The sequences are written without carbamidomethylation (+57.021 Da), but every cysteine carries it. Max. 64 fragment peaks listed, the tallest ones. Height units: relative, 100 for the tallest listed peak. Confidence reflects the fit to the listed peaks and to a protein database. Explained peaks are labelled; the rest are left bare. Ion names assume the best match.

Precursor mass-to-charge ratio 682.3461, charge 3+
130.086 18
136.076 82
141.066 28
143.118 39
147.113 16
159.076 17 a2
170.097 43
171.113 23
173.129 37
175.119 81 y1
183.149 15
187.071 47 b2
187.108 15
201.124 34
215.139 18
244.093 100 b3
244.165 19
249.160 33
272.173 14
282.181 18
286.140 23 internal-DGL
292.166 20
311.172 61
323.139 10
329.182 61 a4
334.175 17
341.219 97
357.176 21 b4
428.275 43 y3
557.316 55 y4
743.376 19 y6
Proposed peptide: ADGLVSLLTTSEDADEPRR (0.90)
Modifications: none | Molecular formula: C84H141N25O34 | Calculated mass: 2044.0073 Da | Share of listed intensity explained: 42% | Source protein: Galactokinase 1 (GALK1, F7DHW2) | Organism: Equus caballus | Measured neutral mass: 2044.016 Da | Stretches of unproven order: A1-D2, V5-D13, A14-D15, P17-R18

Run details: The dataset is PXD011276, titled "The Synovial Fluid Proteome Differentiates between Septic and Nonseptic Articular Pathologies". The analysed material came from Equus caballus. The study profiles the equine synovial fluid proteome to find protein markers that separate septic from non-septic joint disease, and osteoarthritis from osteochondrosis. Synovial fluid from clinically diagnosed horses and from healthy abattoir joints was compared by label-free quantitative proteomics. The runs here cover the healthy, osteoarthritis and osteochondrosis groups. Recorded for this sample: material: synovial fluid; health: healthy; collection: post mortem, abattoir; extract: ProteoMiner low-abundance protein enrichment, on-bead tryptic digest. Proteins were subjected to digestion with trypsin. Instrument | Q Exactive.